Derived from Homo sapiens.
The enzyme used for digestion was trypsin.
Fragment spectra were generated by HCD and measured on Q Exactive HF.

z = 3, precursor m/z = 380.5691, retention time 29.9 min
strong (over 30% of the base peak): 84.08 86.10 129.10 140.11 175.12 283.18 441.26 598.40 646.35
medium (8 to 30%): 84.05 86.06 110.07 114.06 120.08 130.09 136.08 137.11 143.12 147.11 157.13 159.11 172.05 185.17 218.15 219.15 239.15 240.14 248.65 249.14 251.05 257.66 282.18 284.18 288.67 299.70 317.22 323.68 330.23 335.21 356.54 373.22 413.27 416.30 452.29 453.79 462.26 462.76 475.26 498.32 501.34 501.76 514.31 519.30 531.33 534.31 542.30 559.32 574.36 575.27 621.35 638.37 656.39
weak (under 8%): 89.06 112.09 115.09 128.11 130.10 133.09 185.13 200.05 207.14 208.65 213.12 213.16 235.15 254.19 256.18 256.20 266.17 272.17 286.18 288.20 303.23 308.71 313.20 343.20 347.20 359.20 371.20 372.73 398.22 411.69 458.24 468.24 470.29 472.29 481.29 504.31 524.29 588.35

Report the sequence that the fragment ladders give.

The uncharged mass of the precursor at m/z 380.5691 (3+) is 1138.685 Da.

Start at 19.018 (water plus a proton) and follow the y series from the C-terminus:
y1 147.11: +128.09 = K
y2 218.15: +71.04 = A
y3 317.22: +99.07 = V
y ion 501.34: +184.12 = a gap that could be A + L/I
y ion 598.40: +97.06 = P
Intact peptide (MH+) less the final y ion: 541.29 = unidentified residues

b series, N-terminal end first, starting from the mass of a proton (1.007):
b2 256.18: +255.17 = a gap that could be R + V
b3 313.20: +57.02 = G
b4 441.26: +128.06 = Q
b5 542.30: +101.04 = T

These singly charged ions give only part of the sequence: {255.17}GQTP{184.12}VAK.

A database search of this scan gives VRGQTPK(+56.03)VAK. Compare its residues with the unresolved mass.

- VR: calculated 255.170, observed 255.17
- K(+56.03): calculated 184.121, observed 184.12
Peptide mass: 1138.682 Da (calculated).

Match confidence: strong, 90%
Assignments:
* 147.11 = y1
* 218.15 = y2
* 317.22 = y3
* 159.11 = y3²⁺
* 501.34 = y4
* 598.40 = y5
* 299.70 = y5²⁺
* 256.18 = b2
* 313.20 = b3
* 441.26 = b4
* 542.30 = b5
* 129.10 = y1-H2O
* 130.09 = y1-NH3
* 239.15 = b2-NH3
* 524.29 = b5-H2O
* 621.35 = b6-H2O
* 413.27 = a4
* 514.31 = a5
* 452.29 = internal PK(+56.03)VA
* 84.05 = imm. Q-NH3
* 84.08 = imm. K-NH3
* 112.09 = imm. R-NH3